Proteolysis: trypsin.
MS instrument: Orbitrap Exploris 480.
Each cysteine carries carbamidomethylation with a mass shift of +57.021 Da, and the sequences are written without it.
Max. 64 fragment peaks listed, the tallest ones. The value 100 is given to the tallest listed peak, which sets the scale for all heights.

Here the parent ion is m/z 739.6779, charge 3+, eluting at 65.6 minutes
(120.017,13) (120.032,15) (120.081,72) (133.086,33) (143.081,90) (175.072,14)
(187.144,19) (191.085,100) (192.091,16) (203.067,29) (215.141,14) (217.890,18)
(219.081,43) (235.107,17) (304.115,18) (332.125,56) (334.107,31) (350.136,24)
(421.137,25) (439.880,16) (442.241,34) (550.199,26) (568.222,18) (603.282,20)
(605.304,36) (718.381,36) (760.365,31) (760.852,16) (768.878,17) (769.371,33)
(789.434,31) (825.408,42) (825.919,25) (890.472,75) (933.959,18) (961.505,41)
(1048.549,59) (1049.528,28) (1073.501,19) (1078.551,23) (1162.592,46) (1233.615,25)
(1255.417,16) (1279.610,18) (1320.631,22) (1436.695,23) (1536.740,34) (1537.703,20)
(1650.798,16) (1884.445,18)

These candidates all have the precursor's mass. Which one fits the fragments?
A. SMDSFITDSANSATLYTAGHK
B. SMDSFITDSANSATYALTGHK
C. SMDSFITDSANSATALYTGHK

Selected: C, SMDSFITDSANSATALYTGHK.

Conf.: 99%
Peak labels: 120.081 = imm(F) | 175.072 = int. DS-CO | 187.144 = int. IT-CO | 191.085 = a2 | 203.067 = int. DS | 215.141 = int. IT | 219.081 = b2 | 235.107 = int. SF | 304.115 = int. TDS | 332.125 = int. DSF-H2O | 334.107 = b3 | 350.136 = int. DSF | 421.137 = b4 | 442.241 = y4 | 550.199 = b5-H2O | 605.304 = y5 | 718.381 = y6 | 760.365 = y15-NH3^2 | 768.878 = y15^2 | 789.434 = y7 | 825.408 = y16^2 | 890.472 = y8 | 933.959 = y18-NH3^2 | 961.505 = y9 | 1048.549 = y10 | 1162.592 = y11 | 1233.615 = y12 | 1320.631 = y13 | 1536.740 = y15